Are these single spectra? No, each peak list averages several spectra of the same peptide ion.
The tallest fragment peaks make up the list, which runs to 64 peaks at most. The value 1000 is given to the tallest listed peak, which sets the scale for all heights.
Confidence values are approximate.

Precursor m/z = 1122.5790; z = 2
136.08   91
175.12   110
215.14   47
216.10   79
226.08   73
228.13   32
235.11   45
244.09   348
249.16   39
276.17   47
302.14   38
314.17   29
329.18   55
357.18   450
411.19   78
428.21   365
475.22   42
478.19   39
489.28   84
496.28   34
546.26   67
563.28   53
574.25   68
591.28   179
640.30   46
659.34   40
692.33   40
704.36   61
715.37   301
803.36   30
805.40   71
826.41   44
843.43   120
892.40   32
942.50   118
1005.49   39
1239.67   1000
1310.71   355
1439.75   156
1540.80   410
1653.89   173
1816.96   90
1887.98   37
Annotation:
  1239.67 y11
  357.18 b3
  1540.80 y14
  428.21 b4
  1310.71 y12
  244.09 b2
  715.37 y6
  591.28 b5
  1653.89 y15
  1439.75 y13
  843.43 y7
  942.50 y8
  175.12 y1
  136.08 imm. Y
  1816.96 y16
  489.28 y4
  216.10 a2
  411.19 b4-NH3
  226.08 b2-H2O
  805.40 b7
  574.25 b5-NH3
  704.36 b6
  329.18 a3
  563.28 a5
  215.14 int(IT)
  276.17 y2
  235.11 int(AY)
  826.41 y7-NH3
  1005.49 b9
  302.14 int(TEA)
  1887.98 y17
  228.13 int(VQ)
  314.17 int(ELA)
Best hit: NELAYITEAPSIVQPENVTR, probability 99%
PTMs: none | Theoretical neutral mass: 2243.1434 Da | Intensity explained: 93% | Backbone bonds with an ion: 14 of 19 | Order taken from the database: N1-E2, P10-I12, P15-E16, N17-V18

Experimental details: Derived from Escherichia coli. Ions fragmented via HCD.